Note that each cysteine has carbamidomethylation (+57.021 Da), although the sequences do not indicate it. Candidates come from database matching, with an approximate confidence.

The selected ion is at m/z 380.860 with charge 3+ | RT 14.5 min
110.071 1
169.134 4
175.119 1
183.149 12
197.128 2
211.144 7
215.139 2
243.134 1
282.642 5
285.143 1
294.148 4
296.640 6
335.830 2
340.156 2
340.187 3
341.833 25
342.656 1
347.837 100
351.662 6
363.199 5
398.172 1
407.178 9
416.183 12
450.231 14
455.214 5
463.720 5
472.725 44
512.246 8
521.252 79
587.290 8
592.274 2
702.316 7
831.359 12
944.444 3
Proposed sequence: VPLEDHSSTR
Confidence: almost certain
Modified residues: none; Molecular formula: C47H77N15O18; Intensity explained: 90%; Precursor neutral mass: 1139.558 Da; Residues whose order the peaks leave open: S8-T9
Peak assignments:
347.84: y(9) 3+
521.25: y(9) 2+
472.73: y(8) 2+
450.23: y(4)
183.15: int PL-CO
831.36: y(7)
416.18: y(7) 2+
407.18: y(7)-H2O 2+
587.29: y(5)
512.25: y(9)-H2O 2+
702.32: y(6)
211.14: int PL
351.66: y(6) 2+
463.72: y(8)-H2O 2+
455.21: int PLED
363.20: y(3)
294.15: y(5) 2+
169.13: a(2)
944.44: y(8)
340.19: int PLE
197.13: b(2)
592.27: int PLEDH
215.14: int LE-CO
342.66: y(6)-H2O 2+
175.12: y(1)
110.07: immonium H
243.13: int LE
285.14: y(5)-H2O 2+

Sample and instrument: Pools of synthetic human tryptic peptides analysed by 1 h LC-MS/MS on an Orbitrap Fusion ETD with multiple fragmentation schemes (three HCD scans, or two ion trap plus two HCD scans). Sample details: run type: standard. The spectra were recorded with HCD fragmentation. These are synthetic peptides, not a digest.